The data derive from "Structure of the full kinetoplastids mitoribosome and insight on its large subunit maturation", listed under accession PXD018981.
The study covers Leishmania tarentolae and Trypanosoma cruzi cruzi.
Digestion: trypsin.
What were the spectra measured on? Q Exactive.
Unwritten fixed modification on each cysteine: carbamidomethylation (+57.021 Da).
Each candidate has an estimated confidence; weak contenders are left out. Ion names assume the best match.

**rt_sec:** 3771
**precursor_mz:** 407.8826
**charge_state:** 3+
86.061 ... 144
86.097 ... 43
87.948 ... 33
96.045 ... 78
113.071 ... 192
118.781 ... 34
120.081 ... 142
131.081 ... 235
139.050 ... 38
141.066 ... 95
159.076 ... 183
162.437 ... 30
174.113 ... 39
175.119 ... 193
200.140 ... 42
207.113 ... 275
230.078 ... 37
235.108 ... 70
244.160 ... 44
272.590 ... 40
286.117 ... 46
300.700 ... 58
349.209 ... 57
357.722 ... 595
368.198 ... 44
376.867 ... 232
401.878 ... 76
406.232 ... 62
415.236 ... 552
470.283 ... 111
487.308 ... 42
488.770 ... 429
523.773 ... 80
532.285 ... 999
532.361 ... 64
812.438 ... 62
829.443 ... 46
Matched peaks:
ion	m/z
y1 +R	175.119
y4 +GVR	487.308
y4++	244.160
y5++ +L	300.700
y6++ +N	357.722
y7++ +D	415.236
y8++ +F	488.770
y9++ +S	532.285
b2 +GT	159.076
y4-NH3	470.283
y6-NH3++	349.209
y7-NH3	812.438
y7-H2O++	406.232
y9-NH3++	523.773
b2-H2O	141.066
a2	131.081
precursor-H2O+++	401.878
int. SF-CO	207.113
int. DN	230.078
int. SF	235.108
immonium L/I	86.097
immonium F	120.081
Assignment: GTSFDNLGVRR
Probability correct: 99%
Alternative assignments: nothing close
Calculated monoisotopic mass: 1220.6262 Da
Mass error: -0.2 ppm
Explained intensity: 80%
Backbone bonds with an ion: 7 of 10
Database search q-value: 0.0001
Measured neutral mass: 1220.626 Da
Residues the ladder does not order: G1-T2, G8-R10